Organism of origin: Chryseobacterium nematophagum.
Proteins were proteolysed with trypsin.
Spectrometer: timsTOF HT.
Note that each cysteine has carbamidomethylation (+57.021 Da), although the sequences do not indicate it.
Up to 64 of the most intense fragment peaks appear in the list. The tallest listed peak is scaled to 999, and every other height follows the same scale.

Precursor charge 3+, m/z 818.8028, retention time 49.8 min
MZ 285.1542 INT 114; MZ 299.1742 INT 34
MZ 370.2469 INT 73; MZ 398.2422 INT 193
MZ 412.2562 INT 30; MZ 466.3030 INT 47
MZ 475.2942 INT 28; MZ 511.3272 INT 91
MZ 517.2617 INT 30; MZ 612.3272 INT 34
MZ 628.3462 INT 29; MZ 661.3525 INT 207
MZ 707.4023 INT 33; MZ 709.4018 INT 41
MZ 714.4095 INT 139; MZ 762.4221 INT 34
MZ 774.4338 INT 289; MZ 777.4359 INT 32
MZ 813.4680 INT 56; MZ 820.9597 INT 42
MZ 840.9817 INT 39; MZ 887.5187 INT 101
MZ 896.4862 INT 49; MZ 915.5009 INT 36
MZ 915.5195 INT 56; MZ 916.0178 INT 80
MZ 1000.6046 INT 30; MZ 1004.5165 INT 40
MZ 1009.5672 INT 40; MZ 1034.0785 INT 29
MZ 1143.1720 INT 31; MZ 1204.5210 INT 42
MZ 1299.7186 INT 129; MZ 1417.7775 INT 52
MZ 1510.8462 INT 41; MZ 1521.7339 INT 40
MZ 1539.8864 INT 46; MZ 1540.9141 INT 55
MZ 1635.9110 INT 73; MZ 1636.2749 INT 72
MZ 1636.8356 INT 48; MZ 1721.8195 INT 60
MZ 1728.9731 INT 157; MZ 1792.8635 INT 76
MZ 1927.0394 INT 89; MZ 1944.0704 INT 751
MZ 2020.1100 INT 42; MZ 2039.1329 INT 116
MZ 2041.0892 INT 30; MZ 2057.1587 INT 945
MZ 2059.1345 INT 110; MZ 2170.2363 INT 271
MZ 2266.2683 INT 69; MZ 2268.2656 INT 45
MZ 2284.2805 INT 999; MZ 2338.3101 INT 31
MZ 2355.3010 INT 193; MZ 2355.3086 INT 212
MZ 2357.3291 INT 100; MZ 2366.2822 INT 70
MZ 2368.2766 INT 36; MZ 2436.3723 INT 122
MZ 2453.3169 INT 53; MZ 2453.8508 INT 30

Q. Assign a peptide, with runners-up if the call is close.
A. VANIINTSTLKPDSILIGENTLK
Confidence: 99%
Could also be: none

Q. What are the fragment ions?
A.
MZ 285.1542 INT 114 b3+; MZ 299.1742 INT 34 ANI internal
MZ 370.2469 INT 73 a4+; MZ 398.2422 INT 193 b4+
MZ 412.2562 INT 30 ANII internal; MZ 466.3030 INT 47 none
MZ 475.2942 INT 28 y4+; MZ 511.3272 INT 91 b5+
MZ 517.2617 INT 30 none; MZ 612.3272 INT 34 none
MZ 628.3462 INT 29 none; MZ 661.3525 INT 207 y6+
MZ 707.4023 INT 33 none; MZ 709.4018 INT 41 b7-NH3+
MZ 714.4095 INT 139 y13++; MZ 762.4221 INT 34 none
MZ 774.4338 INT 289 y7+; MZ 777.4359 INT 32 none
MZ 813.4680 INT 56 none; MZ 820.9597 INT 42 none
MZ 840.9817 INT 39 b16++; MZ 887.5187 INT 101 y8+
MZ 896.4862 INT 49 b9-H2O+; MZ 915.5009 INT 36 none
MZ 915.5195 INT 56 y17++; MZ 916.0178 INT 80 y17++ isotope
MZ 1000.6046 INT 30 y9+; MZ 1004.5165 INT 40 none
MZ 1009.5672 INT 40 b10-H2O+; MZ 1034.0785 INT 29 none
MZ 1143.1720 INT 31 none; MZ 1204.5210 INT 42 none
MZ 1299.7186 INT 129 y12+; MZ 1417.7775 INT 52 none
MZ 1510.8462 INT 41 none; MZ 1521.7339 INT 40 none
MZ 1539.8864 INT 46 none; MZ 1540.9141 INT 55 y14+
MZ 1635.9110 INT 73 none; MZ 1636.2749 INT 72 none
MZ 1636.8356 INT 48 none; MZ 1721.8195 INT 60 none
MZ 1728.9731 INT 157 y16+; MZ 1792.8635 INT 76 none
MZ 1927.0394 INT 89 y18-NH3+; MZ 1944.0704 INT 751 y18+
MZ 2020.1100 INT 42 none; MZ 2039.1329 INT 116 y19-H2O+
MZ 2041.0892 INT 30 none; MZ 2057.1587 INT 945 y19+
MZ 2059.1345 INT 110 none; MZ 2170.2363 INT 271 y20+
MZ 2266.2683 INT 69 y21-H2O+; MZ 2268.2656 INT 45 none
MZ 2284.2805 INT 999 y21+; MZ 2338.3101 INT 31 y22-NH3+
MZ 2355.3010 INT 193 none; MZ 2355.3086 INT 212 y22+
MZ 2357.3291 INT 100 none; MZ 2366.2822 INT 70 none
MZ 2368.2766 INT 36 none; MZ 2436.3723 INT 122 none
MZ 2453.3169 INT 53 none; MZ 2453.8508 INT 30 none

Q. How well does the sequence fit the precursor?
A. Calculation gives m/z 818.7986, hence an error of +5.1 ppm.